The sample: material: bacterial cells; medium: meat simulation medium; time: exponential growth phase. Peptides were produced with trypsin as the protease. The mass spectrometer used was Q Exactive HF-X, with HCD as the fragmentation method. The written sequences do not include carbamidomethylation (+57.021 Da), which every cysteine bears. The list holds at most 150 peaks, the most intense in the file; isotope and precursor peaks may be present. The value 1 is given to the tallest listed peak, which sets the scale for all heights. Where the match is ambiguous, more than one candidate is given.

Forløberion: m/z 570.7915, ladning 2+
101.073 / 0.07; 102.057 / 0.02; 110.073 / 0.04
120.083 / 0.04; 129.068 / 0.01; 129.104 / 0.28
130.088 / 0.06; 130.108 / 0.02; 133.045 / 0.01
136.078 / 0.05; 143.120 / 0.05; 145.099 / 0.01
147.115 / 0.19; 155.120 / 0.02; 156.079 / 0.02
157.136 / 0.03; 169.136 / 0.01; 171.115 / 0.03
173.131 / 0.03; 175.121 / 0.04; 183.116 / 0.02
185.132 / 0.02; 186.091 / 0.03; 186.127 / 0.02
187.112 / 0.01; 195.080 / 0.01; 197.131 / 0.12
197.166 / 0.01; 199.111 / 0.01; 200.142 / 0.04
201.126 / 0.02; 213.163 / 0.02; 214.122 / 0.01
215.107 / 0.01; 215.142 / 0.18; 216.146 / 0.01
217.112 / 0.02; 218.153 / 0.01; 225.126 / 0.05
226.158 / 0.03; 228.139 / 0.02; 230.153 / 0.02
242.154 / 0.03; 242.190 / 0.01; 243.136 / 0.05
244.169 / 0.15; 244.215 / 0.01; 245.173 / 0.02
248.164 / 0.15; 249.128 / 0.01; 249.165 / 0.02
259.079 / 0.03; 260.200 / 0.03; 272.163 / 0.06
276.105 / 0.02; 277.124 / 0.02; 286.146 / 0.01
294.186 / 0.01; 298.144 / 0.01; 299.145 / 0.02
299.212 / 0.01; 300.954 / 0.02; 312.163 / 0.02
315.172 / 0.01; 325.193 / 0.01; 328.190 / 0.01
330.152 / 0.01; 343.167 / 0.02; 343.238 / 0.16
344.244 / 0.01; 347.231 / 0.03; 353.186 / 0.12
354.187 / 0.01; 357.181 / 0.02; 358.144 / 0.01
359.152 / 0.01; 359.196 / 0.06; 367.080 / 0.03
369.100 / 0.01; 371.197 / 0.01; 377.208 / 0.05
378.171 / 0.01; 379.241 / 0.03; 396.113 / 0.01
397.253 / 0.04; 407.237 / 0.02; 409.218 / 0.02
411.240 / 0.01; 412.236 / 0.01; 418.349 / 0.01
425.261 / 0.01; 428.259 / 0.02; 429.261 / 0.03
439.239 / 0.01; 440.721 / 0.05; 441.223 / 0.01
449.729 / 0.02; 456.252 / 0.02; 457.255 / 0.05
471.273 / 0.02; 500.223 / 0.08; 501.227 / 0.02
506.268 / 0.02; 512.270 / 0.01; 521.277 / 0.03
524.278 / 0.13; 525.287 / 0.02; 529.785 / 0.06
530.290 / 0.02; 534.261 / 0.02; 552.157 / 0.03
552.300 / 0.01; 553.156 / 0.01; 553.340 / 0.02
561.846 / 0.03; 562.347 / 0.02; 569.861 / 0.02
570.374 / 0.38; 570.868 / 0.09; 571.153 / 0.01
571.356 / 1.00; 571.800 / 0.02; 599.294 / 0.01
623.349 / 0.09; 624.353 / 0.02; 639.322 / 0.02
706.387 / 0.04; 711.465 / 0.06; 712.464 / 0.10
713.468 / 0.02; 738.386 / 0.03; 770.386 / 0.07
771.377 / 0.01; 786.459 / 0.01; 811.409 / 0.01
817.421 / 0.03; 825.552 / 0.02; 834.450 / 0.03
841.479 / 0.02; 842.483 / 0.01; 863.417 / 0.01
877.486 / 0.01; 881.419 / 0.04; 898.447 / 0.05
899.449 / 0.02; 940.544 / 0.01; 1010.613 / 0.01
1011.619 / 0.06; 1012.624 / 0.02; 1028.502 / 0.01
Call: ELQM(+15.99)VFETK, probability 99%
Mods: oxidation on M4 | Calculated mass: 1139.5533 Da | Explained intensity: 33% | Backbone bonds with an ion: 8 of 8 | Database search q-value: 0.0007 | Protein's organism: Carnobacterium maltaromaticum
Assignments:
imm(Q) 101.073
a1 102.057
imm(F) 120.083
y1-18 129.104
y1-17 130.088
y1-18 iso1 130.108
y1 147.115
a2 215.142
a2 iso1 216.146
b2-18 225.126
y2-18 230.153
b2 243.136
y2 248.164
y2 iso1 249.165
b3-18 353.186
b3-18 iso1 354.187
y3-18 359.196
b3 371.197
y3 377.208
internal FET 378.171
y7-18^2 440.721
y7-18^2 iso1 441.223
y7^2 449.729
b4-18 500.223
b4-18 iso1 501.227
y8^2 506.268
y4 524.278
b5-18 599.294
y5 623.349
y5 iso1 624.353
y6-64 706.387
y6 770.386
y7-64 834.450
y7-17 881.419
y7 898.447
y7 iso1 899.449